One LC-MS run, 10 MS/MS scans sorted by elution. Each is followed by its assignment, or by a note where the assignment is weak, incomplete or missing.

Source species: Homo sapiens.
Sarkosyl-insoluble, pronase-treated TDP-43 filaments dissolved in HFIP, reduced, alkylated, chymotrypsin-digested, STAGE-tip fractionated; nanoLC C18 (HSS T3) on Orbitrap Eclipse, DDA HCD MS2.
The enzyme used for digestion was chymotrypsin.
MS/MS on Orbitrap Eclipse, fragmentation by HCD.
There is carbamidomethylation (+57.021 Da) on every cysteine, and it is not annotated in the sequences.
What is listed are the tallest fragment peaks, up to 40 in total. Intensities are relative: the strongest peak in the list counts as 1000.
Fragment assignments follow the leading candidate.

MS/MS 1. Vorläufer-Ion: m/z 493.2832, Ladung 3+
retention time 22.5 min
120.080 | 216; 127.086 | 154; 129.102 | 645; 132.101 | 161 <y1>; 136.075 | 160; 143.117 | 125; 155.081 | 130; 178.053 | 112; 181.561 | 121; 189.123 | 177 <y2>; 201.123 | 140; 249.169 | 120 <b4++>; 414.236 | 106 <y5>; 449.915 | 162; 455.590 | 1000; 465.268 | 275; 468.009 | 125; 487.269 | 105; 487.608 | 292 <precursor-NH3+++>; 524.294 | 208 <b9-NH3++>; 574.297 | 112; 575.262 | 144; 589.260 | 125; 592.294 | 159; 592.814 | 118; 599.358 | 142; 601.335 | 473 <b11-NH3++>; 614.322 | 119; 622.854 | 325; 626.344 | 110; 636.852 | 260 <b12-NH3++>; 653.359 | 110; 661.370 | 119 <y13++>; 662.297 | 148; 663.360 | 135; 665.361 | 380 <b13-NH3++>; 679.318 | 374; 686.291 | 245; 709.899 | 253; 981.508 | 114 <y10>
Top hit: RAIRPENRAPGAGL
How sure: high, 90%
Could also be: n/a

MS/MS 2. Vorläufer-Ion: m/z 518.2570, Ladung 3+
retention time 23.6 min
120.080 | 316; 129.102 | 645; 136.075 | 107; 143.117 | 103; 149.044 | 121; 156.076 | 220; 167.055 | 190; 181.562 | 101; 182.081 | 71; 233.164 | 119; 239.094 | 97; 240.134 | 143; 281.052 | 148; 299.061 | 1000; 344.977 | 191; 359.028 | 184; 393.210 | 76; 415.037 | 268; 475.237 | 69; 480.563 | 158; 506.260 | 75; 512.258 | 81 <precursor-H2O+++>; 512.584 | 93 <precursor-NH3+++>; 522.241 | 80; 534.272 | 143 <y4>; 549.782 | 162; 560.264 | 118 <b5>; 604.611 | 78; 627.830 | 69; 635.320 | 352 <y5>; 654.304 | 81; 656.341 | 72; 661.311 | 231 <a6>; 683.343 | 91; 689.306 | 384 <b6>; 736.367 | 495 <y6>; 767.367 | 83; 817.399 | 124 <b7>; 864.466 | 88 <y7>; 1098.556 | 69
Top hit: RMNTGEKTTMRDL
How sure: high, 90%
Could also be: n/a

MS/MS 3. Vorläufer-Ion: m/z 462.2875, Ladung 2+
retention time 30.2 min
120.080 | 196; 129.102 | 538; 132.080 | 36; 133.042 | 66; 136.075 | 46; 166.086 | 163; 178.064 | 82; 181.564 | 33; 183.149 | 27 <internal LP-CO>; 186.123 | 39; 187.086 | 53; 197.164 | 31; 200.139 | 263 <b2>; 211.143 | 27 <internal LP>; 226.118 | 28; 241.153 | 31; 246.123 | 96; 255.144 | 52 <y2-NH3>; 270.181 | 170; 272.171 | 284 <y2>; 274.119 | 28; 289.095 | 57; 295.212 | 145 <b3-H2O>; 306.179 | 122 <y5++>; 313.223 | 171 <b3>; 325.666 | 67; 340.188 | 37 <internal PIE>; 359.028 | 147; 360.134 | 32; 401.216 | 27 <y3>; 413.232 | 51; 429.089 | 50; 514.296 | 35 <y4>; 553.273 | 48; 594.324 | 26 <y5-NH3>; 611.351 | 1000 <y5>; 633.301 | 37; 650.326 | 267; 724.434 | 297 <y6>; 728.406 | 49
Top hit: AKLPIEPR
How sure: very high, 99%
Could also be: n/a

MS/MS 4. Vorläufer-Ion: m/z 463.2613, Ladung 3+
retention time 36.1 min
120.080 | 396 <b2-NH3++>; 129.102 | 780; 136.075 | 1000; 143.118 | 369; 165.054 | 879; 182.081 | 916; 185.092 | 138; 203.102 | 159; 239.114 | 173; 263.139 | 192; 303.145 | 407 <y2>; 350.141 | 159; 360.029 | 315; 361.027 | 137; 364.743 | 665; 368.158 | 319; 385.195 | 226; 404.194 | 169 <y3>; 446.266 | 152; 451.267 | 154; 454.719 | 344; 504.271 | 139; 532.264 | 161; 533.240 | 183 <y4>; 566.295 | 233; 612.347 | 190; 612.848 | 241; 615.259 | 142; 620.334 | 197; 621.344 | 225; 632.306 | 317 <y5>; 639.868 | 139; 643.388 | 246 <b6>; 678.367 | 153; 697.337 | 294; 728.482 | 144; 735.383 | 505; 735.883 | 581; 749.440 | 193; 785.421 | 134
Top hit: RVKTTGIVETHF
How sure: high, 90%
Could also be: n/a

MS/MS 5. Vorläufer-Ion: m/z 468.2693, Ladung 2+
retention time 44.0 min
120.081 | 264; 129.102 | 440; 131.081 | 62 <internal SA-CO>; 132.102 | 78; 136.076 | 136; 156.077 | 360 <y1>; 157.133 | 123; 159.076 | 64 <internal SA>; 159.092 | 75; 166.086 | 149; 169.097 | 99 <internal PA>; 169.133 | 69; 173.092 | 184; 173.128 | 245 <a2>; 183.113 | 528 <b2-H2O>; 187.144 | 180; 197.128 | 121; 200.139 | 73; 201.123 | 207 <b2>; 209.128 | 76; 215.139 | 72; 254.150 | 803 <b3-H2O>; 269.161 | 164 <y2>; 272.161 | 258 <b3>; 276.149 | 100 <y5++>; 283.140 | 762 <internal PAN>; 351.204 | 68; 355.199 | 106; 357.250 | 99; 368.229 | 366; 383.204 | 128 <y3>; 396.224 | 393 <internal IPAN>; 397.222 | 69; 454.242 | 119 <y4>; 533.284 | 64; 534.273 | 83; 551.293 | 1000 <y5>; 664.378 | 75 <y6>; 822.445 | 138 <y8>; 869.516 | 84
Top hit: ISAIPANIH
How sure: very high, 99%
Could also be: n/a

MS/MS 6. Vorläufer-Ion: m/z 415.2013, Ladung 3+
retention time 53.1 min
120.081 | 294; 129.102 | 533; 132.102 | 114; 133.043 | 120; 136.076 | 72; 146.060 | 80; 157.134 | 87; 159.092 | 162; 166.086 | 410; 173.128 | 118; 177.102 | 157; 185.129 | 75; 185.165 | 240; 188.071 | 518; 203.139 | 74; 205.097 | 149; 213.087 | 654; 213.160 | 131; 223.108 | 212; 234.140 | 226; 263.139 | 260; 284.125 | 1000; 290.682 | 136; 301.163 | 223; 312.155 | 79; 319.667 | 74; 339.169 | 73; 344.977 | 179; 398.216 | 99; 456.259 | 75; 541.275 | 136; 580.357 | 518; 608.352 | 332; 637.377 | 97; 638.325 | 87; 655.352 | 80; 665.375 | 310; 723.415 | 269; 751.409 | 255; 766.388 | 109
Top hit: unassigned

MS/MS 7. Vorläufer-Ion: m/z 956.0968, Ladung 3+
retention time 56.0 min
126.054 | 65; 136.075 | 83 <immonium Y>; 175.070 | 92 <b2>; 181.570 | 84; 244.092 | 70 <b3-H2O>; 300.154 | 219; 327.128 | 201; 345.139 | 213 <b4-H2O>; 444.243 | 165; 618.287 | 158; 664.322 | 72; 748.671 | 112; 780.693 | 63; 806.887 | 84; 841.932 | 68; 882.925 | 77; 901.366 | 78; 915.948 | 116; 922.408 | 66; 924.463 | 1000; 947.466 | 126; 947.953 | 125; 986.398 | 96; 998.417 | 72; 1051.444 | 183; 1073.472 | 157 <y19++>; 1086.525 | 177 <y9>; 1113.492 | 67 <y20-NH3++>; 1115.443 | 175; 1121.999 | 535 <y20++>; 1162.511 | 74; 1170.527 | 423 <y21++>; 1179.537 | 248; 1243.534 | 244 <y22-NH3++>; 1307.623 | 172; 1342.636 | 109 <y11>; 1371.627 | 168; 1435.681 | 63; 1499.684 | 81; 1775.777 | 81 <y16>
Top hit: SSSTYPPPSWGSSSDQQPSRVSHEQF isolated at M+1
How sure: high, 90%
Could also be: n/a

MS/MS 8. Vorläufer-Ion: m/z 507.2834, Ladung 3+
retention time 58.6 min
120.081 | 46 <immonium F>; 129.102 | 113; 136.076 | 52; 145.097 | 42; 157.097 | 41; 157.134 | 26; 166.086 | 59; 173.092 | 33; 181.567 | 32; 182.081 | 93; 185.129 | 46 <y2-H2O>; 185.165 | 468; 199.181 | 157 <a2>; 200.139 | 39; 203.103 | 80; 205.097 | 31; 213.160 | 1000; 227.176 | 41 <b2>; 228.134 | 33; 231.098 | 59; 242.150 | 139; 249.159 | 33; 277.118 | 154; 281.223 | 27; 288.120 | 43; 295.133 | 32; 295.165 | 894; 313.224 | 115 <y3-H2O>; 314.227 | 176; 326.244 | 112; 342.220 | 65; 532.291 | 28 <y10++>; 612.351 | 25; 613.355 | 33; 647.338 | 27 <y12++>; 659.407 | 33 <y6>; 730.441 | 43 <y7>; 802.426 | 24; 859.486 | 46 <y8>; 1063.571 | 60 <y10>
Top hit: IITEGFEAAKEKAL
How sure: high, 90%
Could also be: n/a

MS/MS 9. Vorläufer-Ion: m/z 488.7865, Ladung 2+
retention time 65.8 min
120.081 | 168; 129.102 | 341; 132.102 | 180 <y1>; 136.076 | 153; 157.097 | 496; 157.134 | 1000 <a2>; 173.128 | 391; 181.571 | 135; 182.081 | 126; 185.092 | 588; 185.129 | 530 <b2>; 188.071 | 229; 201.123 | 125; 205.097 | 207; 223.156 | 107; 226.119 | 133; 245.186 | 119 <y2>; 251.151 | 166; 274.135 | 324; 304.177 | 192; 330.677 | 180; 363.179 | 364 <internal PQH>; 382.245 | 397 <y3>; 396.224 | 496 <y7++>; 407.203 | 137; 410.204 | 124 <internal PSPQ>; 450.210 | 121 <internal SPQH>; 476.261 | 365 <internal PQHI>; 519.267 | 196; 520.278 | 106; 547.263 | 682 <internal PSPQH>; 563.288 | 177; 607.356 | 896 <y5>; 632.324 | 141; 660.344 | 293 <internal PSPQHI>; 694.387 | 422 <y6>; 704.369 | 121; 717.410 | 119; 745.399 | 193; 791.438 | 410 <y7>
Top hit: ALPSPQHIL isolated at M+1
How sure: very high, 99%
Could also be: n/a

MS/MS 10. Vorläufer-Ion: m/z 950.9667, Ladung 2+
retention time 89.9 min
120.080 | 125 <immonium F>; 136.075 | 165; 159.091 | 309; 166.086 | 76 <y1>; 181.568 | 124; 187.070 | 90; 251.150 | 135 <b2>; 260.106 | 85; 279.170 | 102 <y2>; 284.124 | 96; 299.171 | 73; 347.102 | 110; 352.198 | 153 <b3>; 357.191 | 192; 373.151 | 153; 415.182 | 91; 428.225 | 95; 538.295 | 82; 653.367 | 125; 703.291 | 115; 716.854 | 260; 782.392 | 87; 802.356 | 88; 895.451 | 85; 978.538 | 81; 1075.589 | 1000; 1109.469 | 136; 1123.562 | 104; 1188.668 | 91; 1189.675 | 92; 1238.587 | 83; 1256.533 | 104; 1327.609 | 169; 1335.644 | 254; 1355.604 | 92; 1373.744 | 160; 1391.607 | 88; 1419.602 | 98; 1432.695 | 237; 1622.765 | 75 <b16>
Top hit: IHTPIITSNDSEGAGELF
How sure: low, 60%
Could also be: n/a